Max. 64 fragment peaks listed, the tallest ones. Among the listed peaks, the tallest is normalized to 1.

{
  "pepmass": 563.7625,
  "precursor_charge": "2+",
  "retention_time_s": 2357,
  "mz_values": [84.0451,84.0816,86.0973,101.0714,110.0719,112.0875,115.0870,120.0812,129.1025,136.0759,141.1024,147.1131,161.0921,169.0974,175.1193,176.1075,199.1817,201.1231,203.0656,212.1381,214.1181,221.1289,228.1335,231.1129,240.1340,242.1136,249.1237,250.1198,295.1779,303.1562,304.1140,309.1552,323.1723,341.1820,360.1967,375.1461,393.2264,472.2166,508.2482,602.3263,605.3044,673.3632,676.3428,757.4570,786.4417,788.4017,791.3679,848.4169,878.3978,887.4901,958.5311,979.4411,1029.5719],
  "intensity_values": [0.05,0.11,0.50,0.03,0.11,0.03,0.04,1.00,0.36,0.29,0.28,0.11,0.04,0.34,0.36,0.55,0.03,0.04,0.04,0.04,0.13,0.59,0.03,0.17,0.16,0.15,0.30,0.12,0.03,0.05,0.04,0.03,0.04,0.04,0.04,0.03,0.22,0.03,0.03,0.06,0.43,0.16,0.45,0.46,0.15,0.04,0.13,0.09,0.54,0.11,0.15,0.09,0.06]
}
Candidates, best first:
* FTSDAPDAFR, 0.99
PTMs: none
Elemental formula: C50H71N13O17
Monoisotopic mass: 1125.5091 Da
Share of listed intensity explained: 54%
Neutral mass: 1125.510 Da
Residues whose order the peaks leave open: A8-F9
Marked peaks: imm R-NH3 (112.0875), imm F (120.0812), internal AP-CO (141.1024), internal AP (169.0974), y1 (175.1193), internal SD (203.0656), a2 (221.1289), b2-H2O (231.1129), b2 (249.1237), y5²⁺ (303.1562), internal TSD (304.1140), y3 (393.2264), y4 (508.2482), y5 (605.3044), y6 (676.3428), y7 (791.3679), y8 (878.3978), y9 (979.4411)

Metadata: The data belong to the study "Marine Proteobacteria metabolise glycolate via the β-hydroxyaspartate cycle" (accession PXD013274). Sample source (organism): Paracoccus denitrificans PD1222. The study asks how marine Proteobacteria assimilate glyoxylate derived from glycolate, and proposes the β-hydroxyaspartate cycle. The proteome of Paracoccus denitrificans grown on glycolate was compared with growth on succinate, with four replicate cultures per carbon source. The sample: strain: PD1222; material: cells; time: mid-exponential phase; extract: SDS lysate, tryptic peptides (SP3). The digest was prepared with trypsin. The peptides were measured on Q Exactive.